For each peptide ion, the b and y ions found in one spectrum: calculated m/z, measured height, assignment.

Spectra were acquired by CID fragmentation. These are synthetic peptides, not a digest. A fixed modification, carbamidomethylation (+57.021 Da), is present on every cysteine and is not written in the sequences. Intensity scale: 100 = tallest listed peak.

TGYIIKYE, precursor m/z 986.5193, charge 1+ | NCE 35
(311.124, 1%) = y(2)+
(322.140, 12%) = b(3)+
(435.224, 23%) = b(4)+
(439.219, 18%) = y(3)+
(548.308, 38%) = b(5)+
(552.303, 12%) = y(4)+
(665.387, 2%) = y(5)+
(676.403, 14%) = b(6)+
(828.450, 3%) = y(6)+
(839.466, 100%) = b(7)+

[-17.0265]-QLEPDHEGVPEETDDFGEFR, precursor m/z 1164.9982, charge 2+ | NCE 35
(508.251, 2%) = y(4)+
(607.770, 2%) = b(11)++
(655.320, 26%) = y(5)+
(703.305, 11%) = b(6)+
(770.347, 16%) = y(6)+
(832.347, 17%) = b(7)+
(882.379, 16%) = y(15)++
(885.374, 2%) = y(7)+
(889.369, 19%) = b(8)+
(986.421, 7%) = y(8)+
(988.437, 82%) = b(9)+
(1052.940, 1%) = y(18)++
(1085.490, 1%) = b(10)+
(1115.464, 7%) = y(9)+
(1214.532, 3%) = b(11)+
(1244.507, 2%) = y(10)+
(1341.559, 100%) = y(11)+
(1343.575, 23%) = b(12)+
(1440.628, 4%) = y(12)+
(1497.649, 16%) = y(13)+
(1559.650, 6%) = b(14)+
(1626.692, 6%) = y(14)+
(1674.677, 11%) = b(15)+

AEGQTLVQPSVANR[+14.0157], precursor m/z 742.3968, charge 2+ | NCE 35
(303.178, 2%) = y(2)+
(374.215, 6%) = y(3)+
(386.167, 3%) = b(4)+
(442.751, 1%) = y(8)++
(473.283, 1%) = y(4)+
(487.215, 3%) = b(5)+
(499.293, 2%) = y(9)++
(560.315, 3%) = y(5)+
(600.299, 16%) = b(6)+
(613.846, 1%) = y(11)++
(642.357, 6%) = y(12)++
(657.368, 100%) = y(6)+
(699.367, 26%) = b(7)+
(785.426, 66%) = y(7)+
(827.426, 36%) = b(8)+
(884.495, 49%) = y(8)+
(924.479, 2%) = b(9)+
(997.579, 14%) = y(9)+
(1098.627, 11%) = y(10)+
(1110.579, 4%) = b(11)+
(1181.616, 2%) = b(12)+
(1295.659, 2%) = b(13)+

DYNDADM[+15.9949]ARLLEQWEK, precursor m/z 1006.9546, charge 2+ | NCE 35
(393.140, 4%) = b(3)+
(462.235, 14%) = y(3)+
(508.167, 4%) = b(4)+
(534.706, 4%) = b(9)++
(579.205, 5%) = b(5)+
(586.825, 1%) = y(9)++
(590.293, 18%) = y(4)+
(591.248, 2%) = b(10)++
(660.342, 18%) = y(10)++
(694.231, 12%) = b(6)+
(712.312, 5%) = b(12)++
(717.856, 2%) = y(11)++
(719.336, 16%) = y(5)+
(753.375, 48%) = y(12)++
(776.341, 8%) = b(13)++
(810.888, 8%) = y(13)++
(832.420, 10%) = y(6)+
(841.267, 6%) = b(7)+
(867.909, 14%) = y(14)++
(869.380, 12%) = b(14)++
(912.304, 8%) = b(8)+
(933.902, 19%) = b(15)++
(945.504, 16%) = y(7)+
(949.441, 100%) = y(15)++
(1068.405, 9%) = b(9)+
(1101.605, 1%) = y(8)+
(1172.642, 5%) = y(9)+
(1181.489, 9%) = b(10)+
(1294.573, 9%) = b(11)+
(1319.678, 20%) = y(10)+
(1423.616, 19%) = b(12)+
(1434.705, 2%) = y(11)+
(1505.742, 4%) = y(12)+
(1551.674, 16%) = b(13)+
(1737.754, 5%) = b(14)+
(1866.796, 8%) = b(15)+

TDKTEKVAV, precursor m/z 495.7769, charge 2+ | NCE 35
(189.123, 16%) = y(2)+
(208.647, 3%) = y(4)++
(217.082, 10%) = b(2)+
(288.192, 2%) = y(3)+
(345.177, 11%) = b(3)+
(387.740, 100%) = y(7)++
(401.719, 16%) = b(7)++
(416.287, 13%) = y(4)+
(437.237, 76%) = b(8)++
(445.253, 10%) = y(8)++
(446.225, 44%) = b(4)+
(545.329, 16%) = y(5)+
(575.267, 13%) = b(5)+
(646.377, 40%) = y(6)+
(703.362, 13%) = b(6)+
(774.472, 14%) = y(7)+
(802.430, 32%) = b(7)+
(873.468, 8%) = b(8)+

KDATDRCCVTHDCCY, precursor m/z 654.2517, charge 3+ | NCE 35
(244.129, 2%) = b(2)+
(342.112, 15%) = y(2)+
(502.142, 15%) = y(3)+
(504.205, 5%) = b(8)++
(531.241, 18%) = b(5)+
(553.740, 5%) = b(9)++
(604.263, 9%) = b(10)++
(617.169, 6%) = y(4)+
(672.793, 18%) = b(11)++
(715.757, 14%) = y(10)++
(730.306, 32%) = b(12)++
(754.228, 14%) = y(5)+
(773.271, 3%) = y(11)++
(810.322, 31%) = b(13)++
(823.794, 8%) = y(12)++
(855.276, 14%) = y(6)+
(859.313, 63%) = y(13)++
(890.337, 29%) = b(14)++
(916.826, 100%) = y(14)++
(954.344, 2%) = y(7)+

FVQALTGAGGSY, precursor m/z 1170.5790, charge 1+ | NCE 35
(375.203, 1%) = b(3)+
(446.240, 3%) = b(4)+
(454.193, 3%) = y(5)+
(511.215, 3%) = y(6)+
(559.324, 6%) = b(5)+
(612.262, 26%) = y(7)+
(660.372, 37%) = b(6)+
(717.393, 16%) = b(7)+
(725.346, 17%) = y(8)+
(788.430, 74%) = b(8)+
(796.384, 12%) = y(9)+
(845.452, 38%) = b(9)+
(902.473, 43%) = b(10)+
(924.442, 16%) = y(10)+
(989.505, 100%) = b(11)+
(1023.511, 3%) = y(11)+

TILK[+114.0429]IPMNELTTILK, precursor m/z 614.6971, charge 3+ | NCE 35
(187.144, 13%) = y(3)++
(215.139, 12%) = b(2)+
(260.197, 1%) = y(2)+
(328.223, 4%) = b(3)+
(342.226, 2%) = b(5)++
(456.273, 2%) = b(7)++
(466.277, 3%) = y(8)++
(474.329, 2%) = y(4)+
(513.294, 2%) = b(8)++
(531.797, 1%) = y(9)++
(570.361, 6%) = b(4)+
(575.376, 6%) = y(5)+
(577.816, 4%) = b(9)++
(580.323, 19%) = y(10)++
(636.865, 14%) = y(11)++
(683.445, 10%) = b(5)+
(684.881, 5%) = b(11)++
(688.460, 5%) = y(6)+
(757.934, 31%) = y(12)++
(791.947, 1%) = b(13)++
(814.476, 100%) = y(13)++
(817.503, 3%) = y(7)+
(848.489, 1%) = b(14)++
(871.018, 1%) = y(14)++
(931.546, 3%) = y(8)+
(1159.639, 6%) = y(10)+
(1272.723, 2%) = y(11)+

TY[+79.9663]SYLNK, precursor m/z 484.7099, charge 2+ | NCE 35
(147.113, 3%) = y(1)+
(261.156, 19%) = y(2)+
(345.085, 56%) = b(2)+
(374.240, 12%) = y(3)+
(432.117, 9%) = b(3)+
(434.186, 1%) = y(6)++
(537.303, 11%) = y(4)+
(595.180, 11%) = b(4)+
(624.335, 100%) = y(5)+
(708.264, 9%) = b(5)+
(822.307, 5%) = b(6)+
(867.365, 11%) = y(6)+

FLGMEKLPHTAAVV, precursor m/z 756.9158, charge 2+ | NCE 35
(261.160, 6%) = b(2)+
(318.181, 9%) = b(3)+
(449.222, 6%) = b(4)+
(527.281, 3%) = b(9)++
(578.264, 12%) = b(5)+
(597.336, 6%) = y(6)+
(598.329, 100%) = y(11)++
(613.324, 6%) = b(11)++
(626.840, 12%) = y(12)++
(648.842, 44%) = b(12)++
(683.382, 41%) = y(13)++
(694.388, 26%) = y(7)+
(698.376, 76%) = b(13)++
(706.359, 18%) = b(6)+
(807.472, 12%) = y(8)+
(819.443, 32%) = b(7)+
(935.567, 15%) = y(9)+
(1053.555, 15%) = b(9)+
(1064.610, 6%) = y(10)+
(1195.650, 6%) = y(11)+
(1252.672, 9%) = y(12)+
(1296.677, 6%) = b(12)+